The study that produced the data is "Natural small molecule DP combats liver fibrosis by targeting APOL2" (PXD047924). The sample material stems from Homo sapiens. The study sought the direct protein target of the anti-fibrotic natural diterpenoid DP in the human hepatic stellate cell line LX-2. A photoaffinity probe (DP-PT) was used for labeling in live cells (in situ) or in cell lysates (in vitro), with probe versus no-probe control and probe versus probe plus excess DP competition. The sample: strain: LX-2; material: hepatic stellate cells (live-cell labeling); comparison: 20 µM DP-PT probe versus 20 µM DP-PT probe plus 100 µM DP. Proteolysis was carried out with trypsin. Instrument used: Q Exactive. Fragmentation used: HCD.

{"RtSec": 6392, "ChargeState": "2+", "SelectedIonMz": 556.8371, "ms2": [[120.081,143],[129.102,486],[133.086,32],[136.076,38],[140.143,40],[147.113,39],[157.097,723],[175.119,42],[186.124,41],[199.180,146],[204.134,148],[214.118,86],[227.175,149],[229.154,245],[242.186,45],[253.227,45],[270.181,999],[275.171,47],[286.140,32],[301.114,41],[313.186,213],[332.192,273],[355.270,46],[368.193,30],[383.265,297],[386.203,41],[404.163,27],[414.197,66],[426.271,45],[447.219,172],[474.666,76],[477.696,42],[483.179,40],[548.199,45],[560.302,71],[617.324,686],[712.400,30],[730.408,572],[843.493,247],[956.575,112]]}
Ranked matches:
1. [Carbamyl]-ILILGLDGAGK	very likely, 90%
Formula: C50H89N13O15 | Mass error: -0.4 ppm | Matched intensity: 81% | Protein: ADP-ribosylation factor-like protein 1 (ARL1, P40616) | Protein's organism: Homo sapiens | Precursor neutral mass: 1111.660 Da | Residues whose order the peaks leave open: none
Annotation:
| m/z | ion |
|---|---|
| 129.102 | a1 |
| 147.113 | y1 |
| 157.097 | b1 |
| 186.124 | y2-H2O |
| 199.180 | int(LI-CO) |
| 204.134 | y2 |
| 227.175 | int(LI) |
| 242.186 | a2 |
| 270.181 | b2 |
| 275.171 | y3 |
| 286.140 | int(GLD) |
| 301.114 | int(DGAG) |
| 332.192 | y4 |
| 355.270 | a3 |
| 383.265 | b3 |
| 447.219 | y5 |
| 560.302 | y6 |
| 617.324 | y7 |
| 712.400 | y8-H2O |
| 730.408 | y8 |
| 843.493 | y9 |
| 956.575 | y10 |